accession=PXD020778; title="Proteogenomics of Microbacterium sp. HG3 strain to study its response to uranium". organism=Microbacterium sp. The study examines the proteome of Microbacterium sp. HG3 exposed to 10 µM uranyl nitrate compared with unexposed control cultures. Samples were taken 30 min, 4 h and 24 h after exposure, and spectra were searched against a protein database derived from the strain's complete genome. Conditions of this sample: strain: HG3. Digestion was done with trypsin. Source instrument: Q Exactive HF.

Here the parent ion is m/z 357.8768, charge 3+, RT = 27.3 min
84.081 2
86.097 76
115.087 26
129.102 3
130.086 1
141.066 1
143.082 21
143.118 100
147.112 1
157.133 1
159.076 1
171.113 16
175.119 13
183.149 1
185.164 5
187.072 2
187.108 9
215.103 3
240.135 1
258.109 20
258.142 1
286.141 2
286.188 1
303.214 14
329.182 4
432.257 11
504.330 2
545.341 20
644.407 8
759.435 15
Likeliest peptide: GLAADVIEKR
Match confidence: secure
Molecular formula: C46H82N14O15 | Mass error: +0.2 ppm | Matched intensity: 94% | Cleavages seen: 7 of 9 | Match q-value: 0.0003 | Observed mass: 1070.609 Da | Residues whose order the peaks leave open: G1-L2
Identified fragments:
mz,ion
84.08,imm K-NH3
86.10,imm L/I
115.09,internal AA-CO
143.08,internal AA
143.12,a2
159.08,internal AD-CO
171.11,b2
175.12,y1
187.07,internal AD
187.11,internal DV-CO
215.10,internal DV
258.11,internal AAD
286.14,internal ADV
286.19,y2-NH3
303.21,y2
432.26,y3
545.34,y4
644.41,y5
759.44,y6